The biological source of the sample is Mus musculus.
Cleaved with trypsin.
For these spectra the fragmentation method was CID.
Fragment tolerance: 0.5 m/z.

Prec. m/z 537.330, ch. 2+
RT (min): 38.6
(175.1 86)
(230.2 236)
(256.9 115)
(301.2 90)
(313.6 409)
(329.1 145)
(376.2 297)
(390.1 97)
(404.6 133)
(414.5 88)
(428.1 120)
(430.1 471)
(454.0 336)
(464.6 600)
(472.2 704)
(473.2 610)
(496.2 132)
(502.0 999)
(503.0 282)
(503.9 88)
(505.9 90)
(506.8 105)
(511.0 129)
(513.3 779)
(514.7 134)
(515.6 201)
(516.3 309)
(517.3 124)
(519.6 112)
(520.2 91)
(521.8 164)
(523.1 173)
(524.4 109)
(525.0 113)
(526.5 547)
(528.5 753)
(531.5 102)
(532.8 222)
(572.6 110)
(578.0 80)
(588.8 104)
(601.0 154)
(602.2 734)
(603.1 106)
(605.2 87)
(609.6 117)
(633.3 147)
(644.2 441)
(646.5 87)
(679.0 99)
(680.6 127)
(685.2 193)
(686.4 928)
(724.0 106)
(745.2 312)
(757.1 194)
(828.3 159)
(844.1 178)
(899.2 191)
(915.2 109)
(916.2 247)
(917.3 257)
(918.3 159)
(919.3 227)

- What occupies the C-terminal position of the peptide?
  That is arginine (R).

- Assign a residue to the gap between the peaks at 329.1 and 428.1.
  Here the gap is 99.0, a match for valine (V) with its residue mass of 99.1.

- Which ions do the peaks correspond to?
  y1 at 175.1, y4 at 430.1, y7 at 745.2, b1 at 329.1, b2 at 428.1, b4 at 644.2, b6 at 828.3, b7 at 899.2, a1 at 301.2, prec-H2O^2 at 528.5

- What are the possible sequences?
  (+229.16)-VVSELAAR (0.85); or (+229.16)-VVSSTPVR (0.10)
The fragments do not clearly separate these candidates.